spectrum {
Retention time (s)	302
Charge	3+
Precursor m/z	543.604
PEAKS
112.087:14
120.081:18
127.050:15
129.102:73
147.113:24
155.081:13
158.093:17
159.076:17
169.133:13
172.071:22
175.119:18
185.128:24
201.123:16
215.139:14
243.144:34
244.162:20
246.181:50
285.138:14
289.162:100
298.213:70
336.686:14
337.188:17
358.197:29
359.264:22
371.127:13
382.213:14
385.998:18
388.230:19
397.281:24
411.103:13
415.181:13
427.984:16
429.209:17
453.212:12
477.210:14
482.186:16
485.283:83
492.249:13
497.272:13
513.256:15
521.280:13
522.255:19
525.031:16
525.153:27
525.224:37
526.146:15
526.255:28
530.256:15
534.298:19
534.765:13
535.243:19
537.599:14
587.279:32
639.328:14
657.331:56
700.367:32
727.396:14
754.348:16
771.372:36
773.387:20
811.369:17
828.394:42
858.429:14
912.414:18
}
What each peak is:
  112.087 imm(R-NH3)
  155.081 internal-GP
  158.093 y1-NH3
  159.076 internal-TG
  172.071 internal-GN
  175.119 y1
  215.139 internal-LT
  243.144 y5²⁺
  285.138 b7-H2O²⁺
  289.162 y3
  388.230 y4
  429.209 b5
  485.283 y5
  513.256 y11-NH3²⁺
  530.256 b6
  537.599 parent-H2O³⁺
  587.279 b7
  657.331 y7
  700.367 b8
  754.348 y8-NH3
  771.372 y8
  811.369 y9-NH3
  828.394 y9
  858.429 b10
  912.414 y10-NH3
Likeliest peptide: GDKGATGLTGNDGPVGGR, probability 0.99
Formula: C65H109N23O26; Monoisotopic mass: 1627.7914 Da; Intensity explained: 45%; Neutral mass: 1627.790 Da; Residues whose order the peaks leave open: G1-A5, D12-G13

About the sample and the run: The origin of the sample is Drosophila melanogaster. Experimental condition: material: cells. For digestion, trypsin was used. Tandem mass spectra were obtained on Q Exactive HF by means of HCD fragmentation.